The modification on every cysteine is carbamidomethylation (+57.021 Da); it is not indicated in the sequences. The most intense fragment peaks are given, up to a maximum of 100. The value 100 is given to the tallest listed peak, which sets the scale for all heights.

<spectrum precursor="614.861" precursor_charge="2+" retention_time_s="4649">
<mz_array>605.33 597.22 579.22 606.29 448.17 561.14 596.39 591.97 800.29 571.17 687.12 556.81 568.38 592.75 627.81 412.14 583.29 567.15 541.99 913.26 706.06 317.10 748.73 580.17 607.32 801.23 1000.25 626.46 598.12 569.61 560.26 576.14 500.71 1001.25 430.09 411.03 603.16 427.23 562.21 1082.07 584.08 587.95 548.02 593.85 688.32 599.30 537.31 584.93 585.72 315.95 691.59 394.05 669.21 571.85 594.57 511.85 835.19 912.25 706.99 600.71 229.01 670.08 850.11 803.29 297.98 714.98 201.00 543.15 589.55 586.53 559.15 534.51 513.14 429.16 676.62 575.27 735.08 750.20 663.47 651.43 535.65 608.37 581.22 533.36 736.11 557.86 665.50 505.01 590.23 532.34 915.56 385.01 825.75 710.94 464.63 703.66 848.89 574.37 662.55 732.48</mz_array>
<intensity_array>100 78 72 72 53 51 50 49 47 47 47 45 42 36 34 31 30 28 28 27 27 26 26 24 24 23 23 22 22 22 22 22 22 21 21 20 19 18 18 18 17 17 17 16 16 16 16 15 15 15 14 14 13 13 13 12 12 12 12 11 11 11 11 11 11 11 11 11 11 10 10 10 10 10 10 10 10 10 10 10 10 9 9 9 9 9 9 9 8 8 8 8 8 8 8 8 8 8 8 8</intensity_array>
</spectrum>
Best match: DLSLIQELGLK
Assignment confidence: 99%
PTMs: none; Molecular formula: C55H97N13O18; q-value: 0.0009; Precursor neutral mass: 1227.707 Da
Labelled peaks:
a2	201.00
b2	229.01
b3-H2O	297.98
b3	315.95
y3	317.10
b4-H2O	411.03
y4-H2O	412.14
b4	429.16
y4	430.09
b5	541.99
b5 M+1	543.15
y5	559.15
y6	687.12
y7	800.29
y7 M+1	801.23
b8	912.25
y8	913.26
y9	1000.25

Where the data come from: The proteins had been digested by trypsin. The fragments were produced by CID. The fragment scans are low resolution (about ±0.5 m/z).